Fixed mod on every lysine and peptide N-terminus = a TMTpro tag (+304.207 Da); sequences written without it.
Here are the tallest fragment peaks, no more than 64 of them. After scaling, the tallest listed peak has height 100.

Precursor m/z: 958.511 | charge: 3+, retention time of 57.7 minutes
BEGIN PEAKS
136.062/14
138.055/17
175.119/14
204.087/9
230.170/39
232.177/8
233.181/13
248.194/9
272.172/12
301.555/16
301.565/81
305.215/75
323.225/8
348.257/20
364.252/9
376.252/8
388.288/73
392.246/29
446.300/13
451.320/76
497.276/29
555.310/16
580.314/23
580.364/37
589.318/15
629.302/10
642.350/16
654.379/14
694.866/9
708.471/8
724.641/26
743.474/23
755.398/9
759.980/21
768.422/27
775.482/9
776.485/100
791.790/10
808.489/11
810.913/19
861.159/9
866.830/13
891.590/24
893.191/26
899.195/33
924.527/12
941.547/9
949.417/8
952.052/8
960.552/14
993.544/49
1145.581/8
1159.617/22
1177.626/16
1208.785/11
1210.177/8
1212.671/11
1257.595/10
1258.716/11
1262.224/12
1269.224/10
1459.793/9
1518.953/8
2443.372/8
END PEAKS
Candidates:
- SYVNRS[+79.9663]PS[+79.9663]PNVKPVEK (0.99)
PTMs: phosphorylation on S6 and phosphorylation on S8 | Molecular formula: C103[13C]21H206N26[15N]6O40P2 | Matched intensity: 42% | Protein match: BCLAF1 and THRAP3 family member 3 (Bclaf3, A2AG58) | Position in protein: 73-88 | Observed mass: 2872.511 Da
Peak assignments: 305.215 (whole tag), 364.252 (a1), 392.246 (b1), 451.320 (y1), 497.276 (b6-H3PO4++), 555.310 (b2), 580.364 (y2), 629.302 (b8-H3PO4++), 654.379 (b3), 743.474 (int. PNVK), 759.980 (y8++), 768.422 (b4), 776.485 (y4), 924.527 (b5), 993.544 (b6-H3PO4), 1208.785 (y5), 1257.595 (b8-H3PO4), 1518.953 (y8)

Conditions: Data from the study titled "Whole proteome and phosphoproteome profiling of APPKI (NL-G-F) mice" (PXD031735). Organism(s): Mus musculus. Conditions of this sample: material: brain. enzyme=trypsin. Instrument = Q Exactive HF; fragmentation = HCD.